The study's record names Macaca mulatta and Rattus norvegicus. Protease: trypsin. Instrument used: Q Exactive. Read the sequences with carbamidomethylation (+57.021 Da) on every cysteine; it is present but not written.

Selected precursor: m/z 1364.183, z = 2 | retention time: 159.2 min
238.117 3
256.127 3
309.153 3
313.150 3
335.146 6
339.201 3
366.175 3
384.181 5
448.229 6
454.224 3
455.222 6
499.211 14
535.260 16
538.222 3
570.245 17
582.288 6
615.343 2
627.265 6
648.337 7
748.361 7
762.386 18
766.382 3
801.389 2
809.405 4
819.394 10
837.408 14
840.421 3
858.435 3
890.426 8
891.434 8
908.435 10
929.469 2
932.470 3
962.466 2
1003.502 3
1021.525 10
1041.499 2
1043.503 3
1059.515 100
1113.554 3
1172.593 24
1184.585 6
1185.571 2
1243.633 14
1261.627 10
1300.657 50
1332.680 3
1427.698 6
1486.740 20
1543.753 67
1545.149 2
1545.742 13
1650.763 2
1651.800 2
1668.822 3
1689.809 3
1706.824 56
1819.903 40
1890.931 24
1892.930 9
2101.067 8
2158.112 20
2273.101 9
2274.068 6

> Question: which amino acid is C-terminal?
Residue: arginine (R).

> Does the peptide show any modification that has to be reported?
No modifications to list.

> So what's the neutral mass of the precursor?
2726.351 Da, i.e. (m/z − 1.00728) × 2.

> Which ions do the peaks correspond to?
238.117 b3-H2O
256.127 b3
309.153 b4-H2O
313.150 internal PSAG
335.146 y2
339.201 internal GPLA
366.175 b5-H2O
384.181 b5
448.229 y3
455.222 b6
499.211 internal PSAGAD
535.260 y4
570.245 b7
615.343 internal PLALYG
627.265 b8
648.337 y5
762.386 y6
809.405 a10
819.394 b10-H2O
837.408 b10
890.426 b11-H2O
891.434 y7
908.435 b11
962.466 y8
1003.502 b12-H2O
1021.525 b12
1041.499 y9-H2O
1059.515 y9
1172.593 y10
1184.585 b13
1243.633 y11
1300.657 y12
1427.698 b15
1486.740 y13
1543.753 y14
1668.822 b18
1689.809 y15-NH3
1706.824 y15
1819.903 y16
1890.931 y17
2101.067 y19
2158.112 y20
2273.101 y21

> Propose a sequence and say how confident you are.
APSAGADGPLALYGWGALPAENISLCR - 99%

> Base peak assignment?
That's y9 at m/z 1059.515, in other words the last 9 residues (PAENISLCR), charge 1+.

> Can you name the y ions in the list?
y2, y3, y4, y5, y6, y7, y8, y9, y10, y11, y12, y13, y14, y15, y16, y17, y19, y20 and y21.

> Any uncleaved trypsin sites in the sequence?
No.

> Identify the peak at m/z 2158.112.
That peak, m/z 2158.112, is y20: the last 20 residues (GPLALYGWGALPAENISLCR), charge 1+.